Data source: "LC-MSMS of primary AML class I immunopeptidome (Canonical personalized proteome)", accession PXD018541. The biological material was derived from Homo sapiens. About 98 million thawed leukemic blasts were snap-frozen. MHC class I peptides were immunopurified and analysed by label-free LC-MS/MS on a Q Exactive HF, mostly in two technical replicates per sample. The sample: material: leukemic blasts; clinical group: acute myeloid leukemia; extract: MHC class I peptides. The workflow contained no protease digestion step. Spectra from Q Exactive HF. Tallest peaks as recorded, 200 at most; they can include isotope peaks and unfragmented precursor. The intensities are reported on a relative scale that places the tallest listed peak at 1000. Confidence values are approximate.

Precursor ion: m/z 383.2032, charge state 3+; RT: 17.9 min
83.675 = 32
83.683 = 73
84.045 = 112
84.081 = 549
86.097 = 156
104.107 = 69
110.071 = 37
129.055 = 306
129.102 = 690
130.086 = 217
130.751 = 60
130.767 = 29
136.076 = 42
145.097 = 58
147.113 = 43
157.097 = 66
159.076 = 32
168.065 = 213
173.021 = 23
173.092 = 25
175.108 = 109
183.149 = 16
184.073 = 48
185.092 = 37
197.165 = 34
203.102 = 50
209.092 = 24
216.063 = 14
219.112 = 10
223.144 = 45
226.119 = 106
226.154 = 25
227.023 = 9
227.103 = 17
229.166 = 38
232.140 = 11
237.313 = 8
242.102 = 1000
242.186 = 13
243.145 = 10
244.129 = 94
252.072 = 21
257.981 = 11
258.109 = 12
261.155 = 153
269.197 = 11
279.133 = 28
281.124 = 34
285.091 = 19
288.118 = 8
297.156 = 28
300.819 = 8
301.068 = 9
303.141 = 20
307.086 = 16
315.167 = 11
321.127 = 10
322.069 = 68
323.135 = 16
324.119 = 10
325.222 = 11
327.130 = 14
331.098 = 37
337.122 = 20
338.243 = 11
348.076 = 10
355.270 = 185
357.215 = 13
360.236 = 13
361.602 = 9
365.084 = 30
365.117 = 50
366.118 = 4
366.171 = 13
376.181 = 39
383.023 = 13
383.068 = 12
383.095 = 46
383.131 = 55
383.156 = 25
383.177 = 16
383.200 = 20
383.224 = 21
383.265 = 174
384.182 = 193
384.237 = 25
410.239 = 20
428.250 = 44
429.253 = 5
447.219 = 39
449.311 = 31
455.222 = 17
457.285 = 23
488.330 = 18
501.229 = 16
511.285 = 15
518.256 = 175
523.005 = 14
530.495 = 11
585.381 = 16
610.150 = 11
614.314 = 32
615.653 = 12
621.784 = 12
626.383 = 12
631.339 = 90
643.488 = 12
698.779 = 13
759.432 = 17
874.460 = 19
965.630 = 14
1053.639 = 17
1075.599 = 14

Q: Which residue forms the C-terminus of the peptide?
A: It is lysine (K).

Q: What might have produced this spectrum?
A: TTADKIAADNK (almost certain, 99%)

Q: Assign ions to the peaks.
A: 84.081: K-NH3 immonium; 86.097: L/I immonium; 129.102: y1-H2O+; 130.086: y1-NH3+; 147.113: y1+; 175.108: a2+; 185.092: b2-H2O+; 203.102: b2+; 243.145: y2-H2O+; 244.129: y2-NH3+; 258.109: internal AAD; 261.155: y2+; 288.118: internal TAD; 315.167: internal ADK; 357.215: internal DKI; 376.181: y3+; 383.200: precursor+++; 428.250: internal ADKI; 429.253: internal ADKI 13C; 447.219: y4+; 501.229: y5-NH3+; 518.256: y5+; 614.314: y6-NH3+; 631.339: y6+; 759.432: y7+; 874.460: y8+

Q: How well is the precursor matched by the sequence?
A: m/z (calc) = 383.2033; error = -0.3 ppm.

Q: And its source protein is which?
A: Immunoglobulin G-binding protein A (spa, P38507, Staphylococcus aureus), residues 432 to 442.